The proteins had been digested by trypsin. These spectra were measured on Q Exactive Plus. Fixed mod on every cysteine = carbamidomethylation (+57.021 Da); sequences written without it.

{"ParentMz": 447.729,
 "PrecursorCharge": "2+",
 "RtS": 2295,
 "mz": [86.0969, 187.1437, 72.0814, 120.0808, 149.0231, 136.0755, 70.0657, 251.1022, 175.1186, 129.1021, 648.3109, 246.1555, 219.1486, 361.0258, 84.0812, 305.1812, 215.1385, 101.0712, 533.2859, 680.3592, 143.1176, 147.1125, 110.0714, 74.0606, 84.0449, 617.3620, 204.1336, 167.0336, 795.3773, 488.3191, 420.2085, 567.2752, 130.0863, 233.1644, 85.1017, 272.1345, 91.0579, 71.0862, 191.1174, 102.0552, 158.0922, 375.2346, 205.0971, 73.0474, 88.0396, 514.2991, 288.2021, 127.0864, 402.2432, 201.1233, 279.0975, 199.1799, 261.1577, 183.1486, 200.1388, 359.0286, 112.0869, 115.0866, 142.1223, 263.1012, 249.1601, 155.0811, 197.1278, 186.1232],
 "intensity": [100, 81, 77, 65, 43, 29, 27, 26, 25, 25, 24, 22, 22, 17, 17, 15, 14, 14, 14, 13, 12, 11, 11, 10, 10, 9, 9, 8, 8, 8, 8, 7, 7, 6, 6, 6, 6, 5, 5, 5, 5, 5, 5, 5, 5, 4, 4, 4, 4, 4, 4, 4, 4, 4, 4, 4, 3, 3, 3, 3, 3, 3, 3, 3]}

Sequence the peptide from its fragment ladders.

The precursor appears at m/z 447.729 with charge 2+; its neutral mass is 893.443 Da.

y ions in order from the C-terminus, measured from water plus a proton (19.018):
y1 175.1186: +156.1008 = R
y3 402.2432: +227.1246 = a gap consistent with A + R, or L/I + N, or Q + V
y4 533.2859: +131.0427 = M
y5 648.3109: +115.0250 = D
y6 795.3773: +147.0664 = F
Between the last y ion and the whole peptide (MH+): 99.07 = V

The steps fix VFDM<gap 227.1246>R, where a mass stands for residues that they leave open.

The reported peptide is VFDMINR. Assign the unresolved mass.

The gap of 227.1246 is IN, calculated 227.127.
Calculated mass 893.443 Da; observed 893.443 Da.

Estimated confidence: secure, 99%
Labelled peaks: imm(V) = 72.0814, imm(L/I) = 86.0969, imm(D) = 88.0396, imm(R-17) = 112.0869, imm(F) = 120.0808, y1-17 = 158.0922, y1 = 175.1186, a2 = 219.1486, y2-17 = 272.1345, y3 = 402.2432, y4 = 533.2859, y5 = 648.3109, y6 = 795.3773